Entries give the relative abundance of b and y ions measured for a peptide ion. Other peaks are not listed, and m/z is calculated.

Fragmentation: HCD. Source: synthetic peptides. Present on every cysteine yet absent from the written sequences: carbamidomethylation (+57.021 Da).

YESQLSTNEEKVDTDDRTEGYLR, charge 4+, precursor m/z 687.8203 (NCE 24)
175.119 7 y1
293.113 319 b2
380.145 30 b3
447.743 21 y7²⁺
505.257 145 y8²⁺
508.204 26 b4
566.276 13 y14³⁺
609.290 6 y15³⁺
613.294 44 y10²⁺
621.288 35 b5
647.305 25 y16³⁺
670.807 28 y11²⁺
680.987 50 y17³⁺
708.320 4 b6
709.998 295 y18³⁺
720.342 35 y12²⁺
747.693 279 y19³⁺
784.389 36 y13²⁺
790.379 71 y20³⁺
819.389 999 y21³⁺
848.910 13 y14²⁺
862.404 130 y22³⁺
870.384 23 b15²⁺
913.432 7 y15²⁺
970.453 15 y16²⁺
1020.977 12 y17²⁺
1064.493 42 y18²⁺
1121.035 29 y19²⁺

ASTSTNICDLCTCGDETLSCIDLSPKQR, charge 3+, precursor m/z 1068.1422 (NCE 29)
159.076 111 b2
175.119 177 y1
260.124 62 b3
303.178 98 y2
308.182 31 y5²⁺
347.156 74 b4
364.724 87 y6²⁺
422.238 99 y7²⁺
431.272 57 y3
448.204 48 b5
478.780 49 y8²⁺
528.325 999 y4
558.795 129 y9²⁺
562.247 145 b6
602.311 287 y10²⁺
615.357 701 y5
658.853 101 y11²⁺
675.331 341 b7
709.377 70 y12²⁺
728.441 628 y6
773.898 119 y13²⁺
831.412 31 y14²⁺
835.361 30 b8
843.468 641 y7
859.923 133 y15²⁺
939.938 171 y16²⁺
950.388 48 b9
956.552 225 y8
990.462 231 y17²⁺
1063.472 93 b10
1070.477 389 y18²⁺
1116.583 256 y9
1127.019 221 y19²⁺
1184.532 257 y20²⁺
1203.615 571 y10
1264.548 804 y21²⁺
1316.699 192 y11
1321.090 200 y22²⁺
1378.111 133 y23²⁺
1417.747 134 y12
1546.789 75 y13

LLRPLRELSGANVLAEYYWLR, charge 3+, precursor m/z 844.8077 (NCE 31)
175.119 918 y1
227.175 147 b2
375.261 129 b6²⁺
383.277 540 b3
439.782 172 b7²⁺
474.282 193 y3
637.346 156 y4
660.891 378 b12²⁺
710.425 236 b13²⁺
766.967 185 b14²⁺
800.409 712 y5
802.486 186 b15²⁺
867.007 999 b16²⁺
929.452 392 y6
948.539 359 b17²⁺
1000.489 946 y7
1030.070 421 b18²⁺
1075.573 658 y18²⁺
1113.573 768 y8
1123.110 328 b19²⁺
1179.652 390 b20²⁺

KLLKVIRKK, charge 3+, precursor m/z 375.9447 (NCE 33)
147.113 64 y1
242.186 169 b2
275.208 31 y2
322.234 64 y5²⁺
355.270 52 b3
386.282 318 y6²⁺
431.309 142 y3
442.824 219 y7²⁺
490.361 59 b8²⁺
499.366 256 y8²⁺
544.393 496 y4
643.461 999 y5
771.556 490 y6
851.619 53 b7
884.640 89 y7

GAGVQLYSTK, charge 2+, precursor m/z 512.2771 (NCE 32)
129.066 348 b2
147.113 146 y1
186.087 523 b3
248.160 210 y2
285.156 364 b4
335.193 574 y3
370.203 89 y6²⁺
413.214 30 b5
419.737 43 y7²⁺
483.766 13 y9²⁺
498.256 576 y4
526.298 23 b6
611.340 596 y5
689.362 6 b7
739.398 999 y6
776.394 3 b8
838.467 97 y7
895.488 437 y8
966.525 2 y9

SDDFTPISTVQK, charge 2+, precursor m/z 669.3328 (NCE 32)
147.113 229 y1
203.066 161 b2
275.171 74 y2
318.093 554 b3
386.732 70 y7²⁺
475.287 64 y4
562.320 168 y5
566.209 90 b5
772.456 999 y7
873.504 223 y8
1020.572 70 y9
1135.599 50 y10

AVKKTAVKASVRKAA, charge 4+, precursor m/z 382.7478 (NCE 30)
145.097 44 y3²⁺
161.092 50 y2
171.113 235 b2
264.679 34 b5²⁺
272.682 12 y5²⁺
277.512 23 y8³⁺
289.187 53 y3
299.208 22 b3
310.535 47 y9³⁺
316.198 139 y6²⁺
334.214 34 y10³⁺
349.732 11 b7²⁺
351.716 337 y7²⁺
367.896 50 y11³⁺
410.594 135 y12³⁺
413.779 65 b8²⁺
415.764 733 y8²⁺
427.303 53 b4
445.288 79 y4
449.298 24 b9²⁺
453.293 999 y13³⁺
456.633 82 b13³⁺
465.298 239 y9²⁺
480.312 119 b14³⁺
486.316 560 y14³⁺
492.814 19 b10²⁺
500.817 221 y10²⁺
528.350 330 b5
542.348 206 b11²⁺
544.357 130 y5
551.341 792 y11²⁺
599.388 117 b6
615.388 899 y12²⁺
631.389 679 y6
679.436 74 y13²⁺
698.456 39 b7
702.426 855 y7
830.521 229 y8
929.589 50 y9
1000.626 33 y10
1101.674 23 y11

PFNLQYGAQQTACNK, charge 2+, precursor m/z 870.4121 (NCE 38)
147.113 62 y1
245.128 542 b2
261.156 168 y2
359.171 999 b3
421.186 293 y3
472.255 198 b4
492.223 222 y4
593.271 216 y5
600.314 49 b5
721.330 69 y6
763.377 17 b6
849.388 37 y7
920.425 33 y8
977.447 110 y9
1140.510 89 y10

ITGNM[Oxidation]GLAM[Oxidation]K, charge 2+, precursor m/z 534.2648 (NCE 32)
147.113 164 y1
215.139 628 b2
272.160 7 b3
294.148 211 y2
341.667 56 y6²⁺
365.185 356 y3
386.203 40 b4
398.688 133 y7²⁺
427.199 97 y8²⁺
477.723 791 y9²⁺
533.239 17 b5
535.291 350 y5
590.260 40 b6
682.326 182 y6
703.344 20 b7
774.381 20 b8
796.369 126 y7
853.391 999 y8
921.417 9 b9
954.438 568 y9

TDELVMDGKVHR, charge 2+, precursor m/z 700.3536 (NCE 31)
175.119 179 y1
217.082 358 b2
312.178 125 y2
346.124 787 b3
356.198 16 y6²⁺
411.246 101 y3
421.719 76 y7²⁺
459.209 470 b4
471.253 129 y8²⁺
527.795 150 y9²⁺
539.341 32 y4
558.277 143 b5
592.316 226 y10²⁺
596.363 414 y5
649.830 69 y11²⁺
689.317 17 b6
711.390 366 y6
804.344 18 b7
842.430 999 y7
941.499 558 y8
989.461 10 b9
1054.583 133 y9
1088.529 21 b10
1183.625 52 y10
1225.588 29 b11
1298.652 11 y11

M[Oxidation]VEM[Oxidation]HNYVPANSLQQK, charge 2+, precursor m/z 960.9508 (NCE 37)
147.113 80 y1
247.111 169 b2
275.171 69 y2
376.154 224 b3
403.230 158 y3
516.314 66 y4
603.346 202 y5
717.389 136 y6
774.291 110 b6
885.479 999 y8
937.354 188 b7
984.547 159 y9
1036.423 364 b8
1261.654 141 y11

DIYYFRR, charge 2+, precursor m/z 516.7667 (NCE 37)
175.119 730 y1
229.118 302 b2
321.180 109 y4²⁺
331.220 37 y2
392.182 121 b3
402.711 454 y5²⁺
459.253 999 y6²⁺
478.288 102 y3
555.245 21 b4
641.352 179 y4
804.415 178 y5
858.414 39 b6

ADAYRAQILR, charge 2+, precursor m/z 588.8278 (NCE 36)
175.119 333 y1
187.071 99 b2
258.108 74 b3
288.203 35 y2
378.746 14 y6²⁺
388.688 12 b7²⁺
401.287 45 y3
460.277 19 y7²⁺
495.796 999 y8²⁺
529.346 71 y4
577.273 37 b5
600.383 234 y5
648.310 18 b6
776.369 122 b7
889.453 130 b8
1002.537 90 b9

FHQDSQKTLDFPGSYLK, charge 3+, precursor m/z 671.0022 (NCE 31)
147.113 903 y1
260.197 220 y2
285.135 999 b2
332.687 69 y6²⁺
413.193 303 b3
528.220 144 b4
543.272 82 b9²⁺
600.786 120 b10²⁺
615.252 122 b5
664.366 761 y6
674.320 165 b11²⁺
743.311 169 b6
751.357 71 b13²⁺
799.907 96 y14²⁺
811.435 430 y7
863.936 121 y15²⁺
871.406 185 b7
926.462 486 y8
932.947 91 b16²⁺
1039.546 276 y9
1140.594 236 y10